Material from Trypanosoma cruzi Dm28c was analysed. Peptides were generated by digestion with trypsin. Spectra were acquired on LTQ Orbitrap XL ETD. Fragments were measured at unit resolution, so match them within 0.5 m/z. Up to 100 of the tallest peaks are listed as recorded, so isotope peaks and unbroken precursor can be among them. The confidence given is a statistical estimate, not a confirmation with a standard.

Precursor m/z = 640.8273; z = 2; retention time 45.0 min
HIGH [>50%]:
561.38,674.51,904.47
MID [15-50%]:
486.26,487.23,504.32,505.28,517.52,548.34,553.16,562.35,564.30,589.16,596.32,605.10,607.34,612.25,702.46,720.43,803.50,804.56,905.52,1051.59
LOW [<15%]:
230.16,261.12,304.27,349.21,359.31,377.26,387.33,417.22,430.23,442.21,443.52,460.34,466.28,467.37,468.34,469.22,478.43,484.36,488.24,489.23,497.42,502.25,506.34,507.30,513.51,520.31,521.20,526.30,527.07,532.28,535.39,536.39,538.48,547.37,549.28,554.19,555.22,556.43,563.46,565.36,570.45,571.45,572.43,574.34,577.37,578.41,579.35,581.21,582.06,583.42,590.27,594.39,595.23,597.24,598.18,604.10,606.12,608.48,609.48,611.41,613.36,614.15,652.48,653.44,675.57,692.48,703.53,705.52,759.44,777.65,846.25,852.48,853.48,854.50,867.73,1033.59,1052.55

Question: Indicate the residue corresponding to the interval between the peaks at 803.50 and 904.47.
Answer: Measured gap 100.97 versus residue mass 101.05: a match to threonine (T).

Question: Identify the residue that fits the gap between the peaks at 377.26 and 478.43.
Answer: A difference of 101.17 is observed; it matches threonine (T), residue mass 101.05.

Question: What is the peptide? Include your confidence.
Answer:
  TGAFTEIGSIER, 99%

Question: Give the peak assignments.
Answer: {"230.16": "b3", "304.27": "y2", "349.21": "a4", "359.31": "b4-H2O", "377.26": "b4", "417.22": "y3", "460.34": "b5-H2O", "478.43": "b5", "504.32": "y4", "526.30": "y9++", "561.38": "y5", "562.35": "y5 isotope", "607.34": "b6", "608.48": "b6 isotope", "674.51": "y6", "675.57": "y6 isotope", "702.46": "b7-H2O", "703.53": "b7-H2O isotope", "720.43": "b7", "759.44": "b8-H2O", "803.50": "y7", "804.56": "y7 isotope", "904.47": "y8", "905.52": "y8 isotope", "1033.59": "y9-H2O", "1051.59": "y9", "1052.55": "y9 isotope"}

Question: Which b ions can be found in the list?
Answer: b3, b4, b5, b6 and b7.

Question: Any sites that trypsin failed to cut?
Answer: It has none.

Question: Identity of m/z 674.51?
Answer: At m/z 674.51: y6, corresponding to the last 6 residues (IGSIER), charge 1+.